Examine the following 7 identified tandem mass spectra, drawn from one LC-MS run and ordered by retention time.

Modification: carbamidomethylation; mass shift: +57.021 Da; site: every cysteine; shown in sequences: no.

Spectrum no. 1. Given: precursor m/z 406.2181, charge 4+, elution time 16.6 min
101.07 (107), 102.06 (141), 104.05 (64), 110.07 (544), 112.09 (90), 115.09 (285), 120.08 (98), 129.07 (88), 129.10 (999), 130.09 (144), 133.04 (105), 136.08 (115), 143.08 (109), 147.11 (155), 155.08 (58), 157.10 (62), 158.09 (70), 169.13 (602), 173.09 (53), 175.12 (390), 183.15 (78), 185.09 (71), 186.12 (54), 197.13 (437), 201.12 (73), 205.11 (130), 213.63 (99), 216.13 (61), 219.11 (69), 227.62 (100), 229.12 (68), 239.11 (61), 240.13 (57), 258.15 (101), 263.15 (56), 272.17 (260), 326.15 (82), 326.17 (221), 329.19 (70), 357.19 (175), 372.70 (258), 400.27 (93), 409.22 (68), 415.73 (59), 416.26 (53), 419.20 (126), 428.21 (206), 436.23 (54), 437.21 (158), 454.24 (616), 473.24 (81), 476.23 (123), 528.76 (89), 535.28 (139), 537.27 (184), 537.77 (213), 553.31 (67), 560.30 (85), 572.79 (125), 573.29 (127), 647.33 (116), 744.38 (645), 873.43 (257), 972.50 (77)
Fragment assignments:
- y1 +R, 175.12
- y2 +P, 272.17
- y3 +K, 400.27
- y4 +C, 560.30
- y5 +S, 647.33
- y6 +P, 744.38
- y6^2+, 372.70
- y7 +E, 873.43
- y7^2+, 437.21
- y8 +V, 972.50
- y9^2+ +P, 535.28
- y9^3+, 357.19
- b2 +KS, 216.13
- b4 +TH, 454.24
- b4^2+, 227.62
- b5 +V, 553.31
- y1-NH3, 158.09
- y7-H2O^2+, 428.21
- b4-H2O, 436.23
- b4-NH3^2+, 219.11
- internal-PS-CO, 157.10
- internal-VP-CO, 169.13
- internal-PS, 185.09
- internal-VP, 197.13
- internal-VE-CO, 201.12
- internal-VE, 229.12
- internal-TH, 239.11
- internal-STH, 326.15
- internal-PVE, 326.17
- imm E, 102.06
- imm H, 110.07
- imm R-NH3, 112.09
- imm C(cam), 133.04
Suggested sequence: KSTHVPVEPSCKPR
Reliability: confident, 99%
Modified residues: only the fixed ones
Monoisotopic mass: 1620.8406 Da
Cleavages seen: 11 of 13
Organism: Macrostomum lignano

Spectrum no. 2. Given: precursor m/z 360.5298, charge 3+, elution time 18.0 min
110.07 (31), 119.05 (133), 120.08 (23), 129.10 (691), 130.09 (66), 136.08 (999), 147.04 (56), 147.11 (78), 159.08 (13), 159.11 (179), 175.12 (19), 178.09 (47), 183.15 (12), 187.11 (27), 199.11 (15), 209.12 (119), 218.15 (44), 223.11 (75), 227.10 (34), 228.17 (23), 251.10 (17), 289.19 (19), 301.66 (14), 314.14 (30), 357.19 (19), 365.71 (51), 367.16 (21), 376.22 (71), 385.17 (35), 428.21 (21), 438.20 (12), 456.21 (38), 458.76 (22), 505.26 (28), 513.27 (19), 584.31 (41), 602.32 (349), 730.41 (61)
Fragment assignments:
- y1 +K, 147.11
- y2 +A, 218.15
- y3 +A, 289.19
- y4 +S, 376.22
- y5 +E, 505.26
- y6 +P, 602.32
- y6^2+, 301.66
- y7 +K, 730.41
- y7^2+, 365.71
- y9^2+ +SV, 458.76
- b2 +YS, 251.10
- y1-H2O, 129.10
- y1-NH3, 130.09
- y6-H2O, 584.31
- y7-NH3^2+, 357.19
- a2, 223.11
- internal-SA, 159.08
- internal-SV-CO, 159.11
- internal-SV, 187.11
- internal-PE-CO, 199.11
- internal-PE, 227.10
- internal-VK, 228.17
- internal-PES, 314.14
- internal-PESA, 385.17
- internal-PESAA, 456.21
- imm Y, 136.08
Suggested sequence: YSVKPESAAK
Reliability: confident, 99%
Modified residues: none
Monoisotopic mass: 1078.5659 Da
Cleavages seen: 9 of 9
Organism: Macrostomum lignano

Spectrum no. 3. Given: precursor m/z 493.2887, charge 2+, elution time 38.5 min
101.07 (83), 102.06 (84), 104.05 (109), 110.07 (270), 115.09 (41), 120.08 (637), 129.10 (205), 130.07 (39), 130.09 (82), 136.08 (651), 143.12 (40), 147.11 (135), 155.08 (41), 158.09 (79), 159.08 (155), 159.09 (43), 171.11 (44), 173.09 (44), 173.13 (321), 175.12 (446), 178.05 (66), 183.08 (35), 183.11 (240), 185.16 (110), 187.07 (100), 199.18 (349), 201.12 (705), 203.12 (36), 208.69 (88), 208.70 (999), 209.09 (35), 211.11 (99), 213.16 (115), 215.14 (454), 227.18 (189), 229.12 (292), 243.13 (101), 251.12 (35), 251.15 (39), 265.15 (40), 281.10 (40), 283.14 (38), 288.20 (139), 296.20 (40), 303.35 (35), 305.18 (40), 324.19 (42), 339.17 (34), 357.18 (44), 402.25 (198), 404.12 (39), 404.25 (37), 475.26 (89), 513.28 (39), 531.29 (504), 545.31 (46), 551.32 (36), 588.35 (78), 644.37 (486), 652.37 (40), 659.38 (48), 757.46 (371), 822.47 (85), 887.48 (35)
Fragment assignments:
- y1 +R, 175.12
- y2 +I, 288.20
- y3 +N, 402.25
- y4 +E, 531.29
- y5 +L, 644.37
- y6 +L, 757.46
- b2 +EV, 229.12
- y1-NH3, 158.09
- y4-H2O, 513.28
- b2-H2O, 211.11
- b3-H2O, 324.19
- a1, 102.06
- a2, 201.12
- internal-LEN-H2O, 339.17
- internal-LEN, 357.18
Suggested sequence: EVLLENIR
Reliability: confident, 99%
Modified residues: none
Monoisotopic mass: 984.5604 Da
Cleavages seen: 6 of 7

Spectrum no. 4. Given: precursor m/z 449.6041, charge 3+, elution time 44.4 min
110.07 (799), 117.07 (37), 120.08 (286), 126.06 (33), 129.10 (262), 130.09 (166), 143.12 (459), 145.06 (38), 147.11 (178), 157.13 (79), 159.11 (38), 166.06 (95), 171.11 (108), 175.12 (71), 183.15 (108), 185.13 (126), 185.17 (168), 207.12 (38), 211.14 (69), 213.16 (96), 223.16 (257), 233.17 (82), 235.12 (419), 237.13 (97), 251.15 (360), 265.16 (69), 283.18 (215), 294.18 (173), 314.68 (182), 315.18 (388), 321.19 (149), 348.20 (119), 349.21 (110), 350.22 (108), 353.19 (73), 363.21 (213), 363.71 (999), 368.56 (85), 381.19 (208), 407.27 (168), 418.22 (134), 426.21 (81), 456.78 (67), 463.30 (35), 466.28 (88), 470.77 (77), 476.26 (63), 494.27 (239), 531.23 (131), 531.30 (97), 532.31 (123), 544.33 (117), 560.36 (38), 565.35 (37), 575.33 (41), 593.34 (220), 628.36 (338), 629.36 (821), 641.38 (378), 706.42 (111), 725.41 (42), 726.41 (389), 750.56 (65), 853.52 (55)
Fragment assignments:
- y1 +K, 147.11
- y2 +F, 294.18
- y3 +L, 407.27
- y4 +H, 544.33
- y5 +P, 641.38
- y5^2+, 321.19
- y7 +VL, 853.52
- y9^3+ +HI, 368.56
- b2 +GS, 145.06
- b4 +VH, 381.19
- b5 +I, 494.27
- b6 +V, 593.34
- b7 +L, 706.42
- b9^2+ +PH, 470.77
- y1-H2O, 129.10
- y1-NH3, 130.09
- b5-H2O, 476.26
- b6-H2O, 575.33
- a2, 117.07
- a4, 353.19
- a5, 466.28
- a6, 565.35
- internal-LPH, 348.20
- internal-VHI, 350.22
- internal-HIVL, 463.30
- imm H, 110.07
- imm F, 120.08
Suggested sequence: GSVHIVLPHLFK
Reliability: confident, 99%
Modified residues: none
Monoisotopic mass: 1345.7870 Da
Cleavages seen: 10 of 11

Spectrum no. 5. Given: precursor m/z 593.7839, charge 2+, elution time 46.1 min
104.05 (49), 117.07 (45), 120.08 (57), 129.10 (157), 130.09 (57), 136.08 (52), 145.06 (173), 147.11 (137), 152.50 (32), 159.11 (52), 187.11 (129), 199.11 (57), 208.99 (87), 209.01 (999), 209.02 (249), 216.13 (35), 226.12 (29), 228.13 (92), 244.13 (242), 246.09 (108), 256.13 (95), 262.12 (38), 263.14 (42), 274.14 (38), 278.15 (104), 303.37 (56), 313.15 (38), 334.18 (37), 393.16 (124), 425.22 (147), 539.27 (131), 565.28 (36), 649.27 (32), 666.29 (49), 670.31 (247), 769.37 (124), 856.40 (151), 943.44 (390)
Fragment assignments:
- y1 +K, 147.11
- y2 +M, 278.15
- y3 +F, 425.22
- y4 +N, 539.27
- y5 +M, 670.31
- y6 +V, 769.37
- y7 +S, 856.40
- y8 +S, 943.44
- b2 +SG, 145.06
- b3 +V, 244.13
- y1-H2O, 129.10
- y1-NH3, 130.09
- b3-H2O, 226.12
- b4-H2O, 313.15
- a2, 117.07
- a3, 216.13
- internal-VS-CO, 159.11
- internal-VS, 187.11
- internal-MN, 246.09
- internal-VSS-H2O, 256.13
- internal-NF, 262.12
- internal-VSS, 274.14
- internal-MNF, 393.16
- imm M, 104.05
- imm F, 120.08
Suggested sequence: SGVSSVMNFMK
Reliability: confident, 99%
Modified residues: none
Monoisotopic mass: 1185.5522 Da
Cleavages seen: 9 of 10

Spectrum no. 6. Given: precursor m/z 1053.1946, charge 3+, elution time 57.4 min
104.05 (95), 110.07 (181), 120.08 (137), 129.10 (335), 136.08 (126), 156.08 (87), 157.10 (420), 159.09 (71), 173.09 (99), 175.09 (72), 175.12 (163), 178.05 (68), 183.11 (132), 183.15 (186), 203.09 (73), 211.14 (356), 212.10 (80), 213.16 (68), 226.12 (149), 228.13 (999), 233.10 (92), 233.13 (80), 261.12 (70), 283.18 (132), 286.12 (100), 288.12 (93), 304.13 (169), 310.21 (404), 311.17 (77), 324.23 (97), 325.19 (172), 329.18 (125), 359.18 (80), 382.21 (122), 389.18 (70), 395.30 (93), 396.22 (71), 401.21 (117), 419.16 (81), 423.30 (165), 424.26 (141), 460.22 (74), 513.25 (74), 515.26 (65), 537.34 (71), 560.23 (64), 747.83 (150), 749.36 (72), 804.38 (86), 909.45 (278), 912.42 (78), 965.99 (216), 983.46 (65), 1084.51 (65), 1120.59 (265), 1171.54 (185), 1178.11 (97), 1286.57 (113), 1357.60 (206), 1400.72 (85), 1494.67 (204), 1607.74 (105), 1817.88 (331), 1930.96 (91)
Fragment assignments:
- y1 +R, 175.12
- y3 +PE, 401.21
- y4 +N, 515.26
- y6 +SF, 749.36
- y7 +Y, 912.42
- y8 +A, 983.46
- y9 +T, 1084.51
- y10 +S, 1171.54
- y11 +D, 1286.57
- y12 +A, 1357.60
- y13 +H, 1494.67
- y13^2+, 747.83
- y14 +L, 1607.74
- y14^2+, 804.38
- y16 +PI, 1817.88
- y16^2+, 909.45
- y17 +L, 1930.96
- y17^2+, 965.99
- y20^2+ +PLV, 1120.59
- b2 +GV, 157.10
- b3 +A, 228.13
- b4 +M, 359.18
- b5 +T, 460.22
- b6-H2O, 513.25
- a2, 129.10
- internal-TA, 173.09
- internal-AM-CO, 175.09
- internal-PL-CO, 183.15
- internal-AM, 203.09
- internal-PL, 211.14
- internal-NP, 212.10
- internal-LV, 213.16
- internal-MT, 233.10
- internal-AMT-H2O, 286.12
- internal-TAD, 288.12
- internal-AMT, 304.13
- internal-PLV, 310.21
- internal-LPI, 324.23
- internal-NPL, 325.19
- internal-ANPL, 396.22
- internal-MTAD, 419.16
- internal-PLVL, 423.30
- internal-NPLV, 424.26
- imm M, 104.05
- imm H, 110.07
- imm F, 120.08
- imm Y, 136.08
Suggested sequence: GVAMTADSANPLVLPILHADSTAYSFNPER
Reliability: confident, 99%
Modified residues: none
Monoisotopic mass: 3156.5550 Da
Cleavages seen: 19 of 29

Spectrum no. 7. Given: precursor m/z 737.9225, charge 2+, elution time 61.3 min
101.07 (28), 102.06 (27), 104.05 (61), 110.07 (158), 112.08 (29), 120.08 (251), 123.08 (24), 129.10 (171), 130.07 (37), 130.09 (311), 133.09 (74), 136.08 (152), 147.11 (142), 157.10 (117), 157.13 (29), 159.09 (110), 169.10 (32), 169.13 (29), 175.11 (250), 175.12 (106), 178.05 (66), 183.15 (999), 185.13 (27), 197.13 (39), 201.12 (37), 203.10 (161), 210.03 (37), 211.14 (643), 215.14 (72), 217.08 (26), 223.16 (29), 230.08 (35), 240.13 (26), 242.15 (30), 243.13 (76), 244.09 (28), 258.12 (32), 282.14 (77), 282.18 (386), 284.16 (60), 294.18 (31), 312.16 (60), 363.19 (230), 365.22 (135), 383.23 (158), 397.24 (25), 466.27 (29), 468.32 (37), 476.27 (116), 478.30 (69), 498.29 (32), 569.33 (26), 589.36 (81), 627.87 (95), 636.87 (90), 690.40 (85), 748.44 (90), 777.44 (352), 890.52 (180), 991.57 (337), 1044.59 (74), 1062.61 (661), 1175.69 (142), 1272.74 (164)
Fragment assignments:
- y1 +K, 147.11
- y3 +SE, 363.19
- y4 +L, 476.27
- y5 +L, 589.36
- y6 +T, 690.40
- y7 +S, 777.44
- y8 +I, 890.52
- y9 +T, 991.57
- y10 +A, 1062.61
- y11 +L, 1175.69
- y12 +P, 1272.74
- y12^2+, 636.87
- b2 +TT, 203.10
- y1-H2O, 129.10
- y1-NH3, 130.09
- y10-H2O, 1044.59
- y12-H2O^2+, 627.87
- b3-H2O, 282.14
- b5-H2O, 466.27
- a2, 175.11
- internal-LA-CO, 157.13
- internal-PL-CO, 183.15
- internal-LA, 185.13
- internal-TI-H2O, 197.13
- internal-IS, 201.12
- internal-PL, 211.14
- internal-TI, 215.14
- internal-SE, 217.08
- internal-PLA, 282.18
- internal-TPLA, 383.23
- imm E, 102.06
Suggested sequence: TTPLATISTLLSEK
Reliability: confident, 99%
Modified residues: none
Monoisotopic mass: 1473.8290 Da
Cleavages seen: 11 of 13

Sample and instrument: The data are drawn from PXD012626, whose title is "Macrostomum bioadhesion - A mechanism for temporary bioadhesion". The biological material was derived from Macrostomum lignano. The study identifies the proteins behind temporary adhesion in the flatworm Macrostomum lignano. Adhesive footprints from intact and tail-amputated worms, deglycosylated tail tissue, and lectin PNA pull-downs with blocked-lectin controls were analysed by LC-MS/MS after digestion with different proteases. Sample details: strain: DV1; material: tail tissue; extract: deglycosylated. Protease for the digest: trypsin. Acquisition details: instrument Q Exactive, fragmentation HCD.